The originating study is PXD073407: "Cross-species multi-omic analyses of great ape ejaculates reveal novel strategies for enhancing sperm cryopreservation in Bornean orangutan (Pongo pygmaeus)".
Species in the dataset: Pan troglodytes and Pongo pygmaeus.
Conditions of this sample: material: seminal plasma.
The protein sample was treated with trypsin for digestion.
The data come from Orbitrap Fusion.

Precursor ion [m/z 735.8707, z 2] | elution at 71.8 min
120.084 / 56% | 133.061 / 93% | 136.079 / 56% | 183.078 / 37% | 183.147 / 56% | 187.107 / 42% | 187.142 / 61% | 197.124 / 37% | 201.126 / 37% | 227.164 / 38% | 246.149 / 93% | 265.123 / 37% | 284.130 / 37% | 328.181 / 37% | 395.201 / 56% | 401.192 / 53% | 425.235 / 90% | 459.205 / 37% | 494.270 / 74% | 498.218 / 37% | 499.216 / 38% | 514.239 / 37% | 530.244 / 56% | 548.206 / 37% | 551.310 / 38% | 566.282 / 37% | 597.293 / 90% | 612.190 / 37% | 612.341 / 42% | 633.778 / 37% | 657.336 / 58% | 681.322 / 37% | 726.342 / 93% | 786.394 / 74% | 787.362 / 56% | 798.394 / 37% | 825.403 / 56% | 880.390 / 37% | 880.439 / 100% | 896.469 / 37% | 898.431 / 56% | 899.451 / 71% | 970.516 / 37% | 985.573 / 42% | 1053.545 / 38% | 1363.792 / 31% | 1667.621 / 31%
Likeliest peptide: LDVPVWDVEATLN (prob. 99%)
Precursor error: -9.1 ppm
Share of listed intensity explained: 25%
Bonds covered: 6 of 12
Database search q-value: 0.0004
Protein match: Sulfhydryl oxidase (QSOX1, H2Q0P8)
Residues: 518-530
Protein's organism: Pan troglodytes
Precursor neutral mass: 1469.727 Da
Ion assignments:
y1+: 133.06
a2+: 201.13
y2+: 246.15
b3+: 328.18
b4+: 425.24
y5-NH3+: 530.24
PVWDVE internal: 726.34
b7+: 825.40
b9+: 1053.55